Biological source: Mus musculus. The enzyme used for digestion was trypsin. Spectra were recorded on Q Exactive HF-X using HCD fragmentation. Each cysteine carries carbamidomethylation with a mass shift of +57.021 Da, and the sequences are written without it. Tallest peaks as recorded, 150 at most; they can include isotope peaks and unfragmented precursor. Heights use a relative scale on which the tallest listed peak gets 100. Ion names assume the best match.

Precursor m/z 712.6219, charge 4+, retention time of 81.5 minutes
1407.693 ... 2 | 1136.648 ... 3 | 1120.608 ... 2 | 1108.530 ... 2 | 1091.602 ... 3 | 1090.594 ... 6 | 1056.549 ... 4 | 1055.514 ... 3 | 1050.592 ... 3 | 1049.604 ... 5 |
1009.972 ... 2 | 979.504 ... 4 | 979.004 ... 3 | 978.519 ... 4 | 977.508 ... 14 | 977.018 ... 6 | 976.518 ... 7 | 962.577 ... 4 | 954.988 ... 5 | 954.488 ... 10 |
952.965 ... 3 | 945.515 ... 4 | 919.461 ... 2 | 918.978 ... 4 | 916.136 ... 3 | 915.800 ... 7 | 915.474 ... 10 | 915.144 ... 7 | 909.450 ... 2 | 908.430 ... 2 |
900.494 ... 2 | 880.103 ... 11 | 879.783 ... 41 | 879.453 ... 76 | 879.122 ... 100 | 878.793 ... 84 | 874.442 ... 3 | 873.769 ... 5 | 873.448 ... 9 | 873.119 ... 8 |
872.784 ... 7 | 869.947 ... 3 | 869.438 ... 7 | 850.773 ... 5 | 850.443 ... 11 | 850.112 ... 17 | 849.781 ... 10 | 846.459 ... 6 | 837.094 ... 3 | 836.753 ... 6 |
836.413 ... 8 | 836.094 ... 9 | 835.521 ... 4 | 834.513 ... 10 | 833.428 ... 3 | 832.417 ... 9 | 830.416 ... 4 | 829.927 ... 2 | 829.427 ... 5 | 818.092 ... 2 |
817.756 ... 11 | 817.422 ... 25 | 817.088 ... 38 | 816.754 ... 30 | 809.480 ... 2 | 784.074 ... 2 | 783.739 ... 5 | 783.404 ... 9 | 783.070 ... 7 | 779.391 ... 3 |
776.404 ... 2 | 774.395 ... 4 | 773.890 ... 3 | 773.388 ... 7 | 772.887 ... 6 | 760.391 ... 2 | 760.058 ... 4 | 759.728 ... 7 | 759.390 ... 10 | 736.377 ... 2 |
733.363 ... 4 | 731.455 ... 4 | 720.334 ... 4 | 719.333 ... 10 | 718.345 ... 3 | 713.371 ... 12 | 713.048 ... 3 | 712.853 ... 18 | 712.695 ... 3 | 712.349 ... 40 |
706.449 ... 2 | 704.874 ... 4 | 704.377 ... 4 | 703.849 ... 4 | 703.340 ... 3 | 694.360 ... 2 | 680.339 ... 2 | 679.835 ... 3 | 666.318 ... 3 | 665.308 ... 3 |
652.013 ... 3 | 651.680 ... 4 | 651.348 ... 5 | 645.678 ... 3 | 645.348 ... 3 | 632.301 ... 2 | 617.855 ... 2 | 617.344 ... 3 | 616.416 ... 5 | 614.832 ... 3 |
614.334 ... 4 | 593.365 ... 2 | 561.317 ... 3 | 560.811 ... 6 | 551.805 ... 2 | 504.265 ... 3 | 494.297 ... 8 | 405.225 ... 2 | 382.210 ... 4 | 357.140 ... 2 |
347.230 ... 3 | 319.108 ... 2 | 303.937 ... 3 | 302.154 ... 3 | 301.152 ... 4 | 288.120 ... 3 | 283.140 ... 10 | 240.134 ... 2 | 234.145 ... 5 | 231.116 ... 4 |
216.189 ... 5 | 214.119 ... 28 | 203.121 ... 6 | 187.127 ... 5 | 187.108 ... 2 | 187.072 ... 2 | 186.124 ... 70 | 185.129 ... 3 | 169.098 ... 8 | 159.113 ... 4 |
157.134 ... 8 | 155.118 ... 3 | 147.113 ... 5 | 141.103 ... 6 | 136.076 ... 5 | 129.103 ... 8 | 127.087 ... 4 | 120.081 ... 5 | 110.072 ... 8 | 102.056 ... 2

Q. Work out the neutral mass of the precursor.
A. It comes to 2846.458 Da, via (m/z − 1.00728) × 4.

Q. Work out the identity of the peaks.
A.
ion	m/z
y25(3+) M+1	879.122
y25(3+)	878.793
y25(3+) M+2	879.453
a2	186.124
y25(3+) M+3	879.783
y23(3+) M+1	817.088
y23(3+)	816.754
b2	214.119
y23(3+) M+2	817.422
y24(3+) M+1	850.112
y8	977.508
y24(3+) M+2	850.443
y23(3+) M+3	817.756
y24(3+)	849.781
y21(3+)	759.390
b3-H2O	283.140
y22(3+) M+1	783.404
int. VS-H2O	169.098
y1-H2O	129.103
y16-H2O(2+)	836.413
Imm-H	110.072
y14(2+)	773.388
y21(3+) M+1	759.728
y22(3+)	783.070
y7	846.459
y9	1090.594
y22(3+) M+2	783.739
y24(3+) M+3	850.773
a2 M+1	187.127
Imm-F	120.081
y5	616.416
Imm-Y	136.076
y1	147.113
y8 M+1	978.519
y19(2+) M+1	979.504
y14(2+) M+2	774.395
y21(3+) M+2	760.058
b4-H2O	382.210
y10(2+)	614.334
int. VS-CO	159.113
b3	301.152
y14(2+) M+1	773.890
y19(2+)	979.004
y9 M+1	1091.602
y10(2+) M+1	614.832
b7-NH3	718.345
y21(3+) M+3	760.391
int. VS	187.108
y22(3+) M+3	784.074
y13-NH3(2+)	736.377

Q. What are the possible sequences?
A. NVSVTAYRPLGGSGGGFHLMDDTVIRK [0.99]

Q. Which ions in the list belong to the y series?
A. y1, y5, y7, y8, y9, y10, y14, y19, y21, y22, y23, y24 and y25.

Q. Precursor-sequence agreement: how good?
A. From the calculated m/z, 712.6197, an error of +3.1 ppm follows.

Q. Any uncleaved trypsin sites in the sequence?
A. 1 missed: after R26.

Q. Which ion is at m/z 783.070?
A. Ion: y22(3+). m/z: 783.070. Corresponds to the last 22 residues (AYRPLGGSGGGFHLMDDTVIRK), charge 3+.